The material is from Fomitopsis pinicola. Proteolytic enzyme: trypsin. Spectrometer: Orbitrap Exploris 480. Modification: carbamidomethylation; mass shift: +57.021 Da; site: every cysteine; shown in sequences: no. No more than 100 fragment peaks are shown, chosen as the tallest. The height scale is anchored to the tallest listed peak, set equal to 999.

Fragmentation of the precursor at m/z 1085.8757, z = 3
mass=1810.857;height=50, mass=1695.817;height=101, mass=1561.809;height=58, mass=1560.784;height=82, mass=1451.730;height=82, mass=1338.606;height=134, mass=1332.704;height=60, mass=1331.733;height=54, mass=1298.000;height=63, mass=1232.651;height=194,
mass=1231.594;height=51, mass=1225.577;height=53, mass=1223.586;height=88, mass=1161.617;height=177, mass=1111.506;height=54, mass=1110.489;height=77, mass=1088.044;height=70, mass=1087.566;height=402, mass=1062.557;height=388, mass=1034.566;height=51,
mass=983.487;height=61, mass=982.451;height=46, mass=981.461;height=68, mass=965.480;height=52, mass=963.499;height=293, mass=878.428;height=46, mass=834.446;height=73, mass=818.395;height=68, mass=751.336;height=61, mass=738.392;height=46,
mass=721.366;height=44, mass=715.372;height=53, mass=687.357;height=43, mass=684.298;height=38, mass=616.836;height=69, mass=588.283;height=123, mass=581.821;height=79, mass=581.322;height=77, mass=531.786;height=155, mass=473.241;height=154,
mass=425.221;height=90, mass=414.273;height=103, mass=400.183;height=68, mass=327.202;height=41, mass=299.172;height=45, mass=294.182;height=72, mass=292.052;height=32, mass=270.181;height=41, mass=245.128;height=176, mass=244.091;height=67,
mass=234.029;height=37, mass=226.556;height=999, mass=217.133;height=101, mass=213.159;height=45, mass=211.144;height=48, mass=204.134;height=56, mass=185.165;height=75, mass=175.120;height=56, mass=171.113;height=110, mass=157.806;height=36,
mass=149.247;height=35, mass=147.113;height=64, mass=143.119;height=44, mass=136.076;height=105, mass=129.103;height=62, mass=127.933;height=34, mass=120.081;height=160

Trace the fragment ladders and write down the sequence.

The neutral mass of the precursor (m/z 1085.8757, 3+) is 3254.605 Da.

y series, reading in from the C-terminus, initial value water plus a proton (19.018):
y1 147.113: +128.095 = K
y2 294.182: +147.069 = F
y3 425.221: +131.039 = M
y4 588.283: +163.062 = Y
y5 687.357: +99.074 = V
y6 818.395: +131.038 = M
y7 981.461: +163.066 = Y
y8 1110.489: +129.028 = E
y9 1223.586: +113.097 = L/I
y10 1338.606: +115.020 = D
y ion 1695.817: +357.211 = residues left unassigned
y ion 1810.857: +115.040 = D
From the last y ion to the intact peptide (MH+): 1444.76 = residues left unassigned

b ladder, read from the N-terminal end, beginning with a proton (1.007):
b ion 299.172: +298.165 = residues left unassigned
b ion 721.366: +422.194 = residues left unassigned
b ion 834.446: +113.080 = L/I
b ion 963.499: +129.053 = E
b ion 1062.557: +99.058 = V
b ion 1161.617: +99.060 = V
b ion 1232.651: +71.034 = A
b ion 1331.733: +99.082 = V
b ion 1560.784: +229.051 = possibly D + N (order not shown)

Between the cleavages of b 1331.733 and y 1810.857, by the precursor mass: 114.03 = N

Sequence with mass gaps: [298.165 Da][422.194 Da]LEVVAVND[357.211 Da]DLEYMVYMFK. I and L are not distinguished.

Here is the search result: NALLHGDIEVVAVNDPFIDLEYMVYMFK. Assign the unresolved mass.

NAL accounts for the 298.165 gap (calc. 298.164).
LHGD accounts for the 422.194 gap (calc. 422.191).
PFI accounts for the 357.211 gap (calc. 357.205).
The whole peptide comes to 3254.603 Da, against 3254.605 measured.

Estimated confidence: very strong
Peak labels: 1062.557 -> b10, 963.499 -> b9, 1232.651 -> b12, 1161.617 -> b11, 245.128 -> int PF, 120.081 -> immonium F, 531.786 -> b10^2+, 473.241 -> b9-H2O^2+, 1338.606 -> y10, 588.283 -> y4, 171.113 -> int VA, 136.076 -> immonium Y, 217.133 -> int PF-CO, 1695.817 -> y13, 425.221 -> y3, 1223.586 -> y9, 1560.784 -> b15, 581.821 -> b11^2+ isotope, 1110.489 -> y8, 581.322 -> b11^2+, 834.446 -> b8, 294.182 -> y2, 616.836 -> b12^2+, 981.461 -> y7, 400.183 -> int AVND, 818.395 -> y6, 147.113 -> y1, 129.103 -> y1-H2O, 1331.733 -> b13, 715.372 -> int PFIDLE, 1034.566 -> a10, 1810.857 -> y14, 299.172 -> b3, 721.366 -> b7, 143.119 -> int VA-CO, 687.357 -> y5, 270.181 -> int VVA